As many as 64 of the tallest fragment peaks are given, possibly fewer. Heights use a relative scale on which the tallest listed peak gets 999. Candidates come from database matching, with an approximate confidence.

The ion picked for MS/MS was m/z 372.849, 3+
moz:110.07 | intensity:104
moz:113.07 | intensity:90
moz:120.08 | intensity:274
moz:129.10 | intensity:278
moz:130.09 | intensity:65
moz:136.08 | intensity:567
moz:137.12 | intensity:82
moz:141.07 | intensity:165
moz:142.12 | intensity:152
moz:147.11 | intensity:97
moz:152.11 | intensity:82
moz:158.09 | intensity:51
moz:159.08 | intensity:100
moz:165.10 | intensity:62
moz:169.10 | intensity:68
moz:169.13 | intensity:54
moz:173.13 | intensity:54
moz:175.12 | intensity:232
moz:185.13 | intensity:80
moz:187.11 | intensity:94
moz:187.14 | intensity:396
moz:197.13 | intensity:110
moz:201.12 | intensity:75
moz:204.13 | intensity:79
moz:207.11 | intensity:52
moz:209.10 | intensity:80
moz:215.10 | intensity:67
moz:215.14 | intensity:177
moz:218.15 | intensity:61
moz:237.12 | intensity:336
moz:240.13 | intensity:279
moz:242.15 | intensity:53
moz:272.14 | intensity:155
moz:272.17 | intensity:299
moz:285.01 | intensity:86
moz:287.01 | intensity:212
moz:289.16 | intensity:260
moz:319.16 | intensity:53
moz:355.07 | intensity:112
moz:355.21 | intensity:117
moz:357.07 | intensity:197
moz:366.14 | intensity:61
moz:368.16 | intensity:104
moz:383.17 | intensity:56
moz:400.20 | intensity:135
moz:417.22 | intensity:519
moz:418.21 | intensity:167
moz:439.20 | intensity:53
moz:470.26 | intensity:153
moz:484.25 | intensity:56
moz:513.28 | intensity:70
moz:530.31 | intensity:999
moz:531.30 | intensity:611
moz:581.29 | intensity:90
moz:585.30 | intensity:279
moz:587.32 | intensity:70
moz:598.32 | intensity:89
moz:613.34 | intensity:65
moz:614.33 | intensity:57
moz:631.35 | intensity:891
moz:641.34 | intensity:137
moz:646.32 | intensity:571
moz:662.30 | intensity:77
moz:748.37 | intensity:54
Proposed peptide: EKYDPPDPR
Posterior probability: 90%
Modifications: none; Molecular formula: C49H73N13O17; Theoretical neutral mass: 1115.5247 Da; Bond coverage: 4 of 8; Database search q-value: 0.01; From protein: CCR4-NOT transcription complex subunit 6-like (CNOT6L, Q96LI5); Organism: Homo sapiens; Order not fixed by the main ion series: E1-D4, P6-D7
Ion assignments:
175.12 → y1
272.17 → y2
484.25 → y4
581.29 → y5
158.09 → y1-NH3
240.13 → b2-H2O
136.08 → Imm-Y

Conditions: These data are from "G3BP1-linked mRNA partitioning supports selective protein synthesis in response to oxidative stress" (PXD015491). The sample derives from Homo sapiens. SILAC (13C6-Arg, D4-Lys); APEX-G3BP1 or empty-vector APEX biotin-tyramide/H2O2 proximity labelling; streptavidin bead pull-down; light and heavy pull-downs mixed; Orbitrap Fusion Lumos LC-MS/MS. Digestion enzyme: trypsin. Run on Orbitrap Fusion Lumos, fragmented with HCD.